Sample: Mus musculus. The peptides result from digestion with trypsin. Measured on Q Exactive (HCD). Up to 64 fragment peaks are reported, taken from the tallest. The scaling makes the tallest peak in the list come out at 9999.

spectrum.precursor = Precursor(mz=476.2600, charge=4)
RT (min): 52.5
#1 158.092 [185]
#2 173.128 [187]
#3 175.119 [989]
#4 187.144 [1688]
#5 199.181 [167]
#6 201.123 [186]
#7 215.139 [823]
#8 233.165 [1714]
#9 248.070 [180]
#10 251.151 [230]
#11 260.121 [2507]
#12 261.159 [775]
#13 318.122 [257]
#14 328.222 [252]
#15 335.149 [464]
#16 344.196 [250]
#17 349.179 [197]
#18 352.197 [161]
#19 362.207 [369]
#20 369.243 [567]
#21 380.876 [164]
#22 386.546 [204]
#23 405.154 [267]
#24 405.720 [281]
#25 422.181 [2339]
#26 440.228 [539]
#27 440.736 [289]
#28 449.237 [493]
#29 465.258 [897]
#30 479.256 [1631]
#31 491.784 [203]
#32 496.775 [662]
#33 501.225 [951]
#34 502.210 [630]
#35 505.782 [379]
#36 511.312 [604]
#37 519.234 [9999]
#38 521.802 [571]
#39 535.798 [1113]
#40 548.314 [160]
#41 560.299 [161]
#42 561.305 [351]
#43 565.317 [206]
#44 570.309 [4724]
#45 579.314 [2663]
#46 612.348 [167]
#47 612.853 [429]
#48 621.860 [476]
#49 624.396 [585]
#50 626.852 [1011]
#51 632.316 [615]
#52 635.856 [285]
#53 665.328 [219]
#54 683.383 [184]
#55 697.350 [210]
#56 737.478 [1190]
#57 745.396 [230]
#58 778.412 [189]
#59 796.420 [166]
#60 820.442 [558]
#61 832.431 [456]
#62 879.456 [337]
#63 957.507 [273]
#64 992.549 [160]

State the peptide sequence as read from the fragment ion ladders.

A precursor at m/z 476.2600 with charge 4+ means a neutral mass of 1901.011 Da.

Starting from water plus a proton (19.018), the y series reads from the C-terminus:
y1 175.119: +156.101 = R
y2 335.149: +160.030 = C(+57.02)
y3 422.181: +87.032 = S
y4 519.234: +97.053 = P
y5 632.316: +113.082 = L/I
y6 745.396: +113.080 = L/I
y7 832.431: +87.035 = S
Between the last y ion and the whole peptide (MH+): 1069.59 = a stretch that the mass alone does not identify

b series, N-terminal end first, starting from the mass of a proton (1.007):
b2 261.159: +260.152 = maybe F + L/I; order not shown
b3 362.207: +101.048 = T
b5 612.348: +250.141 = maybe H + L/I; order not shown
b6 683.383: +71.035 = A
b7 820.442: +137.059 = H
b8 957.507: +137.065 = H

Joining the ladders at b 957.507 and y 832.431: 113.09 = L/I

Partial sequence: [gap 260.152]T[gap 250.141]AHHLSLLPSC[Carbamidomethyl]R. L is written for L/I.

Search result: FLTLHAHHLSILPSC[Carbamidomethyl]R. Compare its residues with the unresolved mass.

FL accounts for the 260.152 gap (calc. 260.152).
LH accounts for the 250.141 gap (calc. 250.143).
Whole peptide: calculated 1901.009 Da, measured 1901.011.

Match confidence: almost certain
Interpreted peaks: 519.234 is y4, 570.309 is b10-H2O++, 579.314 is b10++, 260.121 is y4++, 422.181 is y3, 233.165 is a2, 187.144 is int LT-CO, 479.256 is b8++, 535.798 is b9++, 626.852 is b11-H2O++, 175.119 is y1, 501.225 is y4-H2O, 215.139 is int LT, 261.159 is b2, 502.210 is y4-NH3, 632.316 is y5, 820.442 is b7, 335.149 is y2, 832.431 is y7, 362.207 is b3, 635.856 is b11++, 957.507 is b8, 405.154 is y3-NH3, 318.122 is y2-NH3, 328.222 is int LTL, 344.196 is b3-H2O, 251.151 is int LH, 745.396 is y6, 386.546 is b10+++, 173.128 is int LS-CO, 201.123 is int LS, 158.092 is y1-NH3, 683.383 is b6, 248.070 is int SC[Carbamidomethyl], 612.348 is b5, 352.197 is int TLH